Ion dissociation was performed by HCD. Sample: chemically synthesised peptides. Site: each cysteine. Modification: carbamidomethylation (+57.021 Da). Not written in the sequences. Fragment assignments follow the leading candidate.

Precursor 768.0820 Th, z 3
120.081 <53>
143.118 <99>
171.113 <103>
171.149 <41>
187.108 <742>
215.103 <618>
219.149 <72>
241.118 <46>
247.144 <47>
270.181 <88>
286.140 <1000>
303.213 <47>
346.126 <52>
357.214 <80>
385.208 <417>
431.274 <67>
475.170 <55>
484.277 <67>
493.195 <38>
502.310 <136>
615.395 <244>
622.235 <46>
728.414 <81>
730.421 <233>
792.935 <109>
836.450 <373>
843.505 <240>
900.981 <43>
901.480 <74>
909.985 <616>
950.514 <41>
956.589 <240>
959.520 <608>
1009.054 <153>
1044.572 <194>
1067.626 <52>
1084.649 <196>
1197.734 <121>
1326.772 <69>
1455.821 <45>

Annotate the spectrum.
120.081,imm(F)
143.118,internal-VA-CO
171.113,internal-VA
187.108,a2
215.103,b2
219.149,internal-VF-CO
247.144,internal-VF
270.181,internal-VAV
286.140,b3
303.213,y2
346.126,internal-SEE
357.214,a4
385.208,b4
431.274,y3
475.170,internal-SEEE
484.277,b5
493.195,internal-FSEE
502.310,y4
615.395,y5
728.414,y12^2+
730.421,y6
792.935,y13^2+
836.450,y14^2+
843.505,y7
900.981,y15-H2O^2+
901.480,y15-H2O^2+ M+1
909.985,y15^2+
950.514,y16-H2O^2+
956.589,y8
959.520,y16^2+
1009.054,y17^2+
1044.572,y18^2+
1067.626,y9-NH3
1084.649,y9
1197.734,y10
1326.772,y11
1455.821,y12

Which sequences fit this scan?
  DVAVVFSEEELQLLDLAQRK (firm, 99%)